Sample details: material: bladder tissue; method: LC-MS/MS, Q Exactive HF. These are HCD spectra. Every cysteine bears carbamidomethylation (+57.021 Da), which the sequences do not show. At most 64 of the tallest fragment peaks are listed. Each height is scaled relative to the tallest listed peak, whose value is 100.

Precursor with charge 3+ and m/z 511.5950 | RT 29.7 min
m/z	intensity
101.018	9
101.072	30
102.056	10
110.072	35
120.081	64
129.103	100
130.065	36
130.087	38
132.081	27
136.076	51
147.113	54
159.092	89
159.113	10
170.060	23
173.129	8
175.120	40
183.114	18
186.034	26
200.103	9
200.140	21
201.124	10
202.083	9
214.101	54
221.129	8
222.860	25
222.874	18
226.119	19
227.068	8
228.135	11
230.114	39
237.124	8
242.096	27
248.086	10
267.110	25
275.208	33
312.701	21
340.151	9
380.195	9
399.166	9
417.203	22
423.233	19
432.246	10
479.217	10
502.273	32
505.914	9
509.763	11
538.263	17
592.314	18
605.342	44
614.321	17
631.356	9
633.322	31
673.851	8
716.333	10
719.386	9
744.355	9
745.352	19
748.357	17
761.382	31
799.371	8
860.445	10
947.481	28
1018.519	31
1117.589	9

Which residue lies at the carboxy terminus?
Lysine, symbol K.

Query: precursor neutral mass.
M = (m/z − 1.00728) × 3 = 1531.763 Da.

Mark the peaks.
Q immonium 101.07
y1-H2O 129.10
y1-NH3 130.09
y1 147.11
W immonium 159.09
y2 275.21
b3-NH3 399.17
y9++ 509.76
y11-H2O++ 614.32
y5 633.32
y12++ 673.85
y6-NH3 744.36
y6 761.38
y7 860.45
y8 947.48
y9 1018.52
y10 1117.59

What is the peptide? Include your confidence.
WTQVASVQDQDKK
Probability: 99%

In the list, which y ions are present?
y1, y2, y5, y6, y7, y8, y9, y10 and y12.

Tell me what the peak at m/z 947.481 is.
At m/z 947.481: y8, corresponding to the last 8 residues (SVQDQDKK), charge 1+.

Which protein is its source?
Rho GTPase-activating protein 17 (ARHGAP17, Q68EM7), residues 344 to 356.

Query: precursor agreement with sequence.
Calculated m/z 511.5950 implies an error of +0.1 ppm.